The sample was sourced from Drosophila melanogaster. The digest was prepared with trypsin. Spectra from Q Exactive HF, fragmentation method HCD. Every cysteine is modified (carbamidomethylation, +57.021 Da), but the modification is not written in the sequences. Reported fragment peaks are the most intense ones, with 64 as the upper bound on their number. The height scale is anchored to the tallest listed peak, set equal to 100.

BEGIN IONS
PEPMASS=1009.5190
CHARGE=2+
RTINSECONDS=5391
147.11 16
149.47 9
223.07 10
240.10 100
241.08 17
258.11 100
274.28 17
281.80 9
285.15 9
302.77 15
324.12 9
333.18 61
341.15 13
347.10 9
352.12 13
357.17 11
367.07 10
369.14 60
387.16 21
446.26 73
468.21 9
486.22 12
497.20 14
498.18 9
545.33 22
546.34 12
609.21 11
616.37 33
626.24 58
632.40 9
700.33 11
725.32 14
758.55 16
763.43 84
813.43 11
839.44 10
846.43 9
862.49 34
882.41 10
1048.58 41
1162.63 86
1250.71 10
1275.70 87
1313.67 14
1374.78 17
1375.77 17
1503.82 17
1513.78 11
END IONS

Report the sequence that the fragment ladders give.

The neutral mass calculated from the precursor m/z 1009.5190 and charge 2+ is 2017.023 Da.

y ions in order from the C-terminus, measured from water plus a proton (19.018):
y1 147.11: +128.09 = K
y 333.18: +186.07 = a mass that would fit W, or A + D, or E + G
y 446.26: +113.08 = L/I
y 545.33: +99.07 = V
y 616.37: +71.04 = A
y 763.43: +147.06 = F
y 862.49: +99.06 = V
y 1048.58: +186.09 = W
y 1162.63: +114.05 = N
y 1275.70: +113.07 = L/I
y 1374.78: +99.08 = V
y 1503.82: +129.04 = E
Last y -> MH+ (whole peptide): 514.21 = an unresolved gap

b ladder from the N-terminus, baseline proton = 1.007:
b2 258.11: +257.10 = a mass that would fit A + W, or C(+57.02) + P, or E + Q
b3 387.16: +129.05 = E

Joining the ladders at b 387.16 and y 1503.82: 128.06 = Q

So far the sequence reads <257.10>EQEVLNWVFAVL<186.07>K, with masses in place of the unread parts. L stands for leucine or isoleucine, which have the same mass.

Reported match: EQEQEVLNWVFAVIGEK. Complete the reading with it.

257.10: EQ, 257.101 by calculation
186.07: GE, 186.064 by calculation
The whole peptide comes to 2017.016 Da, against 2017.023 measured.

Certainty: almost certain
Annotated peaks:
ion	m/z
y1+	147.11
b2-H2O+	240.10
b2-NH3+	241.08
b2+	258.11
y3+	333.18
int(QEV)	357.17
b3-H2O+	369.14
b3+	387.16
y4+	446.26
int(EQEV)	486.22
b4-H2O+	497.20
b4-NH3+	498.18
y5+	545.33
y6+	616.37
b5-H2O+	626.24
b6-H2O+	725.32
y7+	763.43
y8+	862.49
y9+	1048.58
y10+	1162.63
y11+	1275.70
y12+	1374.78
y12+ 13C	1375.77
y13+	1503.82